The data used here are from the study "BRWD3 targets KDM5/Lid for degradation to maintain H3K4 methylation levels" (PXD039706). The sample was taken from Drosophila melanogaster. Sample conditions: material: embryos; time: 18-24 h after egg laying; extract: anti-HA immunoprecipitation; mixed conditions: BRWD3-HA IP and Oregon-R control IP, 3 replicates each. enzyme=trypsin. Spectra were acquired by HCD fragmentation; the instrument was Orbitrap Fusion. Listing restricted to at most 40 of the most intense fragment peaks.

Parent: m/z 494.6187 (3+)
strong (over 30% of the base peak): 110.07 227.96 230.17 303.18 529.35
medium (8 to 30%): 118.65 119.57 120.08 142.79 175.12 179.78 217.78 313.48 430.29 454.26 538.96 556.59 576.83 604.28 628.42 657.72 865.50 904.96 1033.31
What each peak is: [(175.12, "y(1) +R"), (303.18, "y(2) +Q"), (604.28, "y(4) +WD"), (430.29, "b(2) +(tmt)-VT"), (529.35, "b(3) +V"), (628.42, "b(4) +V"), (110.07, "immonium H"), (230.17, "whole tag")]
Match: (tmt)-VTVVLHWDQR
Conf.: very strong
Modifications: a TMT 6/10/11-plex tag on the N-terminus
Formula: C65[13C]4H109N18[15N]O17
Explained intensity: 51%
Cleavages seen: 6 of 9
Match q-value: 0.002